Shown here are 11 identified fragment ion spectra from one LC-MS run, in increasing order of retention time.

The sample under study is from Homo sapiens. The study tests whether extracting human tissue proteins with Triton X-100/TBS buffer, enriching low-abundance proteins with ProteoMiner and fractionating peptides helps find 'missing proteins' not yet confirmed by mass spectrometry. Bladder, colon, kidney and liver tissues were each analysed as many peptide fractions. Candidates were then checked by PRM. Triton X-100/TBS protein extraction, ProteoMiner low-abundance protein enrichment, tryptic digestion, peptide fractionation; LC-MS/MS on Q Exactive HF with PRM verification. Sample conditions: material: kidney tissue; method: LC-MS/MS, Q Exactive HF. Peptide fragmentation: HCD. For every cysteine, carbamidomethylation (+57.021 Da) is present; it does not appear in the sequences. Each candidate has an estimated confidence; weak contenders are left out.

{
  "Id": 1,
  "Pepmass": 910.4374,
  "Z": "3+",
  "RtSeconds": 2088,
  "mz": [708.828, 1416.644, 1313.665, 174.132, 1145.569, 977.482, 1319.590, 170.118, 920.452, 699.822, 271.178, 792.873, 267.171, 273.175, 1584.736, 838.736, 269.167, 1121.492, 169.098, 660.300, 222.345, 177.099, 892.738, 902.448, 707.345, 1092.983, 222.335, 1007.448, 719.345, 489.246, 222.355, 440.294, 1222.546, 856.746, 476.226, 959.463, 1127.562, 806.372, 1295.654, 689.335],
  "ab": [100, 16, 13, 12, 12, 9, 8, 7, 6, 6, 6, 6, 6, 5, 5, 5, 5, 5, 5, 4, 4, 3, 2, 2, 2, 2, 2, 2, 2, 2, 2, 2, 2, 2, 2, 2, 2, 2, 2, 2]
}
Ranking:
#1 GGPGPGAGGVAAAGPAPAPPTGGSGGSGAGGSGSAR (90%)
Source protein: Oxysterol-binding protein 1 (OSBP, P22059) | Residues: 56-91 | Species: Homo sapiens | Precursor neutral mass: 2728.290 Da
Assignments:
169.098 PA internal
476.226 b7-H2O
660.300 y17++
689.335 b10-H2O
699.822 y18-H2O++
707.345 b10
708.828 y18++
719.345 y9
792.873 y20++
806.372 y10
902.448 b13-H2O
920.452 b13
959.463 b14-H2O
977.482 b14
1007.448 y13
1121.492 y15
1127.562 b16-H2O
1145.569 b16
1222.546 y16
1295.654 b18-H2O
1313.665 b18
1319.590 y17
1416.644 y18
1584.736 y20

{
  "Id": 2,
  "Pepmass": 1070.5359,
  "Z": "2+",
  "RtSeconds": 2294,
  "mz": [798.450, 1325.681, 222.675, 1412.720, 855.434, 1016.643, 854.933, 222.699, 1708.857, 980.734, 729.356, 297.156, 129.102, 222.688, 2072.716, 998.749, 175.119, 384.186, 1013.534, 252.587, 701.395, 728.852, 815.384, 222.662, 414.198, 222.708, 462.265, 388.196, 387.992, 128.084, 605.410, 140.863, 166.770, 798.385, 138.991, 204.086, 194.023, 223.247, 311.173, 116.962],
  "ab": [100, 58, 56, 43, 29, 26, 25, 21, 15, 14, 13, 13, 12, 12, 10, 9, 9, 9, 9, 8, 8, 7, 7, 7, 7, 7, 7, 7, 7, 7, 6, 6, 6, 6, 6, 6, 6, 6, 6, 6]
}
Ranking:
#1 GSSLSPAQSPSQSQPPAASSLR (90%)
Source protein: Myosin phosphatase Rho-interacting protein (MPRIP, Q6WCQ1) | Residues: 216-237 | Species: Homo sapiens | Precursor neutral mass: 2139.057 Da
Assignments:
175.119 y1
297.156 PAQ internal
384.186 SPAQ internal
414.198 b5-H2O
462.265 y4
701.395 y7
798.450 y8
815.384 b9
854.933 y17++
855.434 y17++ isotope
1013.534 y10
1325.681 y13
1412.720 y14
1708.857 y17

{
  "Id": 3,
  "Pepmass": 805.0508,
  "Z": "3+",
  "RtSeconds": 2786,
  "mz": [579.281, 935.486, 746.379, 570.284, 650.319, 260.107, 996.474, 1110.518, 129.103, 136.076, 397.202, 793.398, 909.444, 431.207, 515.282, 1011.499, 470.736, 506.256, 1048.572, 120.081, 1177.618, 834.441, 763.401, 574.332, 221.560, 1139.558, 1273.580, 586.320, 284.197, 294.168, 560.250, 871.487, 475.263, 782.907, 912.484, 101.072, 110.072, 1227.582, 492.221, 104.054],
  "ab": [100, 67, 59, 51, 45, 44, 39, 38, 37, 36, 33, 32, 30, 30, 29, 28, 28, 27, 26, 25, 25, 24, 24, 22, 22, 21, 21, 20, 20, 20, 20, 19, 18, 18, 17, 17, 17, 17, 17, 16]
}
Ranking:
#1 HRPVSTDFAQYNSYGDVSGGVR via the M+1 peak (90%)
Source protein: Actin-binding LIM protein 1 (ABLIM1, O14639) | Residues: 665-686 | Species: Homo sapiens | Precursor neutral mass: 2412.131 Da (M+1 peak)
Assignments:
101.072 imm Q
110.072 imm H
120.081 imm F
136.076 imm Y
294.168 b2
397.202 b7++
470.736 b8++
475.263 y5
506.256 b9++
570.284 b10++
574.332 y6
746.379 y8
793.398 b7
909.444 y9
996.474 y10
1011.499 b9
1110.518 y11
1139.558 b10
1273.580 y12

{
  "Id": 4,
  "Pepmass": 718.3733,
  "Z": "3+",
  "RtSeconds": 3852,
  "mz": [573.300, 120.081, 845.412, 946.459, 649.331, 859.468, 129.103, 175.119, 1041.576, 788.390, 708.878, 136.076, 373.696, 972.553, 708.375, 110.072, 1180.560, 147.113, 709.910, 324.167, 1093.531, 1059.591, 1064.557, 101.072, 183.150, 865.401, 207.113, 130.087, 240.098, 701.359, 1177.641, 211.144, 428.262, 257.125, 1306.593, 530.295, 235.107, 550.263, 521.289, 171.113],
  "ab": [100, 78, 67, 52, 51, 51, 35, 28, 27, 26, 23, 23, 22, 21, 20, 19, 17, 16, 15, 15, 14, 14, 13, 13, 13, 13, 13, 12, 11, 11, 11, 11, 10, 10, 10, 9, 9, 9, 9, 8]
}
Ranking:
#1 VSHPEVPLISFTGSQPTAER via the M+1 peak (90%)
Source protein: 2-aminomuconic semialdehyde dehydrogenase (ALDH8A1, Q9H2A2) | Residues: 219-238 | Species: Homo sapiens | Precursor neutral mass: 2152.098 Da (M+1 peak)
Assignments:
101.072 imm Q
110.072 imm H
120.081 imm F
175.119 y1
183.150 PL-CO internal
207.113 SF-CO internal
211.144 PL internal
235.107 SF internal
324.167 b3
373.696 b7++
521.289 b10-H2O++
530.295 b10++
550.263 b5
573.300 y5
649.331 b6
701.359 y6
788.390 y7
845.412 y8
859.468 b8
946.459 y9
972.553 b9
1041.576 b10-H2O
1059.591 b10
1093.531 y10
1180.560 y11

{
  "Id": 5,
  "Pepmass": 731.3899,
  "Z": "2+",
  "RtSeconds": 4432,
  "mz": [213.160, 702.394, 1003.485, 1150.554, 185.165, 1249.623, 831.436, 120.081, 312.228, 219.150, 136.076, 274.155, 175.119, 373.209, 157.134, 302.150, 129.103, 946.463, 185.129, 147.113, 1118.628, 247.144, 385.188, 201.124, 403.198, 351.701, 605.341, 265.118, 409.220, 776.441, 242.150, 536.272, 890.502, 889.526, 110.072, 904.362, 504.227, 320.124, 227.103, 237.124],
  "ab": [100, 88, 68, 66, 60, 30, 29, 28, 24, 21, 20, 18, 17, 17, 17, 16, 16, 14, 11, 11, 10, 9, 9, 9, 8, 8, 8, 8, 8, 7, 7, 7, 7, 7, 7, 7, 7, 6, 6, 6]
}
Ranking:
#1 IVVFGDEPPVFSR (99%)
Source protein: Tumor susceptibility gene 101 protein (TSG101, Q99816) | Residues: 132-144 | Species: Homo sapiens | Precursor neutral mass: 1460.765 Da
Assignments:
120.081 imm F
175.119 y1
185.165 a2
213.160 b2
219.150 VF-CO internal
227.103 EP internal
247.144 VF internal
312.228 b3
320.124 FGD internal
351.701 y6++
409.220 y3
605.341 y5
702.394 y6
831.436 y7
946.463 y8
1003.485 y9
1150.554 y10
1249.623 y11

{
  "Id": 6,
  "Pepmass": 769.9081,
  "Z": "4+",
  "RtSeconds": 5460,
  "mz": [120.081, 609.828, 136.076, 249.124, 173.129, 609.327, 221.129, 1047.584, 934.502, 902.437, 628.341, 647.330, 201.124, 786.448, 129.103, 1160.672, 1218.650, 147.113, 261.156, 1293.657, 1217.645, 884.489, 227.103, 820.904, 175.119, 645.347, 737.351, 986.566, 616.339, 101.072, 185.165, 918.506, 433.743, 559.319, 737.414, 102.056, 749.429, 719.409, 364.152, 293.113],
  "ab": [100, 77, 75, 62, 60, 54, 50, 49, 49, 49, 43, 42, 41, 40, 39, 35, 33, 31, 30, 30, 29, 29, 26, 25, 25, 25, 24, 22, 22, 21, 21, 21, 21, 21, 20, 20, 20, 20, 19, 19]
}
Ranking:
#1 LLVHVDQELLIYEAFPHDSQLGQGNLK (90%)
Source protein: Cleavage and polyadenylation specificity factor subunit 1 (CPSF1, Q10570) | Residues: 863-889 | Species: Homo sapiens | Precursor neutral mass: 3075.603 Da
Assignments:
101.072 imm Q
102.056 imm E
120.081 imm F
129.103 y1-H2O
136.076 imm Y
147.113 y1
364.152 YEA internal
559.319 y5
616.339 y6
647.330 y12++
820.904 y15++
902.437 y16++
934.502 b8
1047.584 b9
1160.672 b10
1293.657 y12

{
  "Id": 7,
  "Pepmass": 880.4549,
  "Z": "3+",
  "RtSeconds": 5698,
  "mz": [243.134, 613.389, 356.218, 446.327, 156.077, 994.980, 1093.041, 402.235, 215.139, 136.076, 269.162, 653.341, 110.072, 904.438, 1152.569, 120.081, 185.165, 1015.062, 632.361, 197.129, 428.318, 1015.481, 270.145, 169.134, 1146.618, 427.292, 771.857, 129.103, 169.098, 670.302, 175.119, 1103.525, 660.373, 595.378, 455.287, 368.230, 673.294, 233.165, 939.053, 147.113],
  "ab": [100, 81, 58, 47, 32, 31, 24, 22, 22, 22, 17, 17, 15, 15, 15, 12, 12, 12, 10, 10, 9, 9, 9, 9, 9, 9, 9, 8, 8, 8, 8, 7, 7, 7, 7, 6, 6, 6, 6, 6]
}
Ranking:
#1 LELVPVPQSAHGDFYVGDAYLVLH (90%)
Source protein: Scinderin (SCIN, Q9Y6U3) | Residues: 27-50 | Species: Homo sapiens | Precursor neutral mass: 2638.343 Da
Assignments:
110.072 imm H
120.081 imm F
136.076 imm Y
156.077 y1
169.134 VP-CO internal
197.129 VP internal
215.139 a2
243.134 b2
269.162 y2
356.218 b3
368.230 y3
427.292 a4
455.287 b4
994.980 y18++
1093.041 y20++

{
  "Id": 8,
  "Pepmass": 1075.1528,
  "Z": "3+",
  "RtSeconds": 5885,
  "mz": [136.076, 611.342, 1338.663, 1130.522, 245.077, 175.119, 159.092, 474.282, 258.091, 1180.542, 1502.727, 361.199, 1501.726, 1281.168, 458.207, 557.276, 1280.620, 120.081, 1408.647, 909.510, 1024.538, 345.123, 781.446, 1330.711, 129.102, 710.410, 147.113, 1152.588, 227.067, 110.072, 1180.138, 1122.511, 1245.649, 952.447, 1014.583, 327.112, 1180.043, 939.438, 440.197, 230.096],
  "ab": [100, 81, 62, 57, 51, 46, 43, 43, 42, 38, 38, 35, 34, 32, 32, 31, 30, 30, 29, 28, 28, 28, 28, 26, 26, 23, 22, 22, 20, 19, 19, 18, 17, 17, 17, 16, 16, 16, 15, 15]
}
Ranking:
#1 EDYPCSLVGNWNTWYGEQDQAVHLWR (99%)
Source protein: Protein NipSnap homolog 1 (NIPSNAP1, Q9BPW8) | Residues: 102-127 | Species: Homo sapiens | Precursor neutral mass: 3222.437 Da
Assignments:
110.072 imm H
136.076 imm Y
159.092 imm W
175.119 y1
227.067 b2-H2O
230.096 PC-CO internal
245.077 b2
258.091 PC internal
327.112 PCS-H2O internal
345.123 PCS internal
361.199 y2
458.207 PCSL internal
474.282 y3
557.276 PCSLV internal
611.342 y4
710.410 y5
781.446 y6
909.510 y7
939.438 y23+++
1024.538 y8
1130.522 y18++
1152.588 y9
1180.043 y19++
1180.542 y19++ isotope
1338.663 y11
1408.647 y23++
1501.726 y12
1502.727 y12 isotope

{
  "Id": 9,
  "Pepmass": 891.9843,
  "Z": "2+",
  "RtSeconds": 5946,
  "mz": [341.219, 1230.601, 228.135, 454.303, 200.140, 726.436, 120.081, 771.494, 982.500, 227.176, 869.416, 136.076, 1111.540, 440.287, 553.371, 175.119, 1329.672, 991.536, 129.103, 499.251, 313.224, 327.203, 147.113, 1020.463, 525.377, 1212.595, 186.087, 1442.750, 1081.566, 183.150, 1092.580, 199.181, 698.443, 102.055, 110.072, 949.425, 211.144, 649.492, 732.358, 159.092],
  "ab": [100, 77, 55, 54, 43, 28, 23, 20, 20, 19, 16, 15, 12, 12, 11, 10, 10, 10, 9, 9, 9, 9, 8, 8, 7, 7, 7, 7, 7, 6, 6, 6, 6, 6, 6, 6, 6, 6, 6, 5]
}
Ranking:
#1 NILLVPIAFTSDHIET (90%)
Source protein: Ferrochelatase, mitochondrial (FECH, P22830) | Residues: 329-344 | Species: Homo sapiens | Precursor neutral mass: 1781.954 Da
Assignments:
102.055 y1-H2O
110.072 imm H
120.081 imm F
183.150 PI-CO internal
199.181 IL-CO internal
200.140 a2
211.144 PI internal
227.176 IL internal
228.135 b2
313.224 a3
341.219 b3
454.303 b4
499.251 y4
525.377 a5
553.371 b5
949.425 y8
1020.463 y9
1212.595 y11-H2O
1230.601 y11
1329.672 y12
1442.750 y13

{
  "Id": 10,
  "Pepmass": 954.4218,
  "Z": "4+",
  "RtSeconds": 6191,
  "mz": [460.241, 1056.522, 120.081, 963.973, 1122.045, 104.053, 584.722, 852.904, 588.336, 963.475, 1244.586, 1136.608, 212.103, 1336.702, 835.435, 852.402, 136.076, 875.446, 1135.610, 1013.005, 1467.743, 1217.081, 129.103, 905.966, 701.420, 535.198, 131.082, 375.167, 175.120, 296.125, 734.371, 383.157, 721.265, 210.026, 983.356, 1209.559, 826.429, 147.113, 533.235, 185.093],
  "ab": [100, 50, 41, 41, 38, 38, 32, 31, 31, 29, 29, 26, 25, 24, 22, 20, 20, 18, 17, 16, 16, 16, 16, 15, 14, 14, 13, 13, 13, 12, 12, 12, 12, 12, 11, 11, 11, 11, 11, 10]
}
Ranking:
#1 SAPNYCGEFDNAGGMMSVDETLMCSFQILKPSEK via the M+1 peak (90%)
Source protein: Serine/threonine-protein phosphatase PP1-beta catalytic subunit (PPP1CB, P62140) | Residues: 267-300 | Species: Homo sapiens | Precursor neutral mass: 3813.658 Da (M+1 peak)
Assignments:
104.053 imm M
120.081 imm F
129.103 y1-H2O
131.082 a2
136.076 imm Y
147.113 y1
185.093 PS internal
212.103 PN internal
375.167 PNY internal
460.241 y4
533.235 b5
535.198 PNYC internal
588.336 y5
701.420 y6
721.265 PNYCGE internal
734.371 y12++
905.966 y15++
963.475 y16++
963.973 y16++ isotope
1013.005 y17++
1056.522 y18++
1122.045 y19++
1244.586 y22++
1336.702 y11
1467.743 y12

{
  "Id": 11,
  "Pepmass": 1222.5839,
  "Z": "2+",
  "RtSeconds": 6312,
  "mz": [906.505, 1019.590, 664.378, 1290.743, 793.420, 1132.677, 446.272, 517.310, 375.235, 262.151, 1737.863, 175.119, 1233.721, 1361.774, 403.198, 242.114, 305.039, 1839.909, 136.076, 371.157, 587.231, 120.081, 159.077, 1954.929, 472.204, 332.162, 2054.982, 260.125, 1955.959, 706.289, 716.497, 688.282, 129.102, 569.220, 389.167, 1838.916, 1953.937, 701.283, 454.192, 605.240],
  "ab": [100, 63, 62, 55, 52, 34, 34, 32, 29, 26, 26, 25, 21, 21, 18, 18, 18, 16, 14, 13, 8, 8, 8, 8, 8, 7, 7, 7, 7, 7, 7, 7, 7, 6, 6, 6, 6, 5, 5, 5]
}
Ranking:
#1 [Carbamyl]-TETDTCTACAGTLILEFAALSR (90%)
Source protein: ER degradation-enhancing alpha-mannosidase-like protein 3 (EDEM3, Q9BZQ6) | Residues: 220-241 | Species: Homo sapiens | Precursor neutral mass: 2443.153 Da
Assignments:
120.081 imm F
159.077 GT internal
175.119 y1
262.151 y2
375.235 y3
446.272 y4
517.310 y5
664.378 y6
793.420 y7
906.505 y8
1019.590 y9
1132.677 y10
1233.721 y11
1290.743 y12
1361.774 y13